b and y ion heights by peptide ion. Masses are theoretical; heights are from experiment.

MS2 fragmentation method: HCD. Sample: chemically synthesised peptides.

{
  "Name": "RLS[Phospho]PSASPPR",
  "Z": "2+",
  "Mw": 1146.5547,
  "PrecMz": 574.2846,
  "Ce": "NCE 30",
  "masses": [175.119, 270.192, 272.172, 369.224, 437.191, 456.257, 527.294, 614.326, 692.313, 711.378, 779.345, 878.377, 991.461],
  "heights": [9, 12, 6, 18, 7, 5, 3, 3, 2, 100, 8, 6, 3],
  "label": ["y1", "b2", "y2", "y3", "b3", "y4", "y5", "y6", "b6", "y7", "b7", "y8", "y9"]
}

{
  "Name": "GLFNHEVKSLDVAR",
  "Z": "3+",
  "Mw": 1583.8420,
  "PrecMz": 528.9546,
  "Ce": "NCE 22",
  "masses": [171.113, 175.119, 246.156, 318.181, 330.687, 345.224, 394.735, 444.269, 460.251, 463.248, 506.764, 508.790, 563.306, 569.283, 573.336, 577.320, 620.820, 634.341, 660.367, 670.354, 698.326, 705.872, 707.875, 788.462, 797.394, 887.531, 925.489],
  "heights": [17, 3, 2, 3, 4, 14, 12, 34, 24, 12, 12, 6, 13, 3, 13, 16, 17, 27, 35, 2, 19, 2, 100, 2, 20, 1, 5],
  "label": ["b2", "y1", "y2", "b3", "y6(2+)", "y3", "y7(2+)", "y8(2+)", "y4", "b8(2+)", "b9(2+)", "y9(2+)", "b10(2+)", "b5", "y5", "y10(2+)", "b11(2+)", "y11(2+)", "y6", "b12(2+)", "b6", "b13(2+)", "y12(2+)", "y7", "b7", "y8", "b8"]
}

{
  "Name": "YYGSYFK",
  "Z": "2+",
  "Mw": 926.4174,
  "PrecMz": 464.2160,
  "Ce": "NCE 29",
  "masses": [147.113, 294.181, 327.134, 457.245, 544.277, 601.298, 764.361],
  "heights": [13, 32, 6, 10, 9, 100, 63],
  "label": ["y1", "y2", "b2", "y3", "y4", "y5", "y6"]
}

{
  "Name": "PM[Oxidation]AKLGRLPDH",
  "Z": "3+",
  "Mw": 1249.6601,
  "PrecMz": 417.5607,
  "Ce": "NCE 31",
  "masses": [156.077, 245.095, 271.104, 316.133, 347.685, 368.156, 385.721, 404.227, 442.263, 468.275, 481.241, 503.793, 548.303, 557.312, 577.311, 694.363, 807.447, 935.542],
  "heights": [100, 16, 4, 2, 3, 8, 4, 10, 1, 15, 3, 34, 18, 7, 23, 14, 20, 6],
  "label": ["y1", "b2", "y2", "b3", "y6(2+)", "y3", "b7(2+)", "y7(2+)", "b8(2+)", "y8(2+)", "y4", "y9(2+)", "b10(2+)", "b5", "y10(2+)", "y6", "y7", "y8"]
}

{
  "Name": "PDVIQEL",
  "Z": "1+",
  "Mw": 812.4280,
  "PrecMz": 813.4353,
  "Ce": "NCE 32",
  "masses": [132.102, 213.087, 261.145, 312.155, 389.203, 425.239, 553.298, 682.341],
  "heights": [6, 50, 1, 100, 6, 21, 10, 7],
  "label": ["y1", "b2", "y2", "b3", "y3", "b4", "b5", "b6"]
}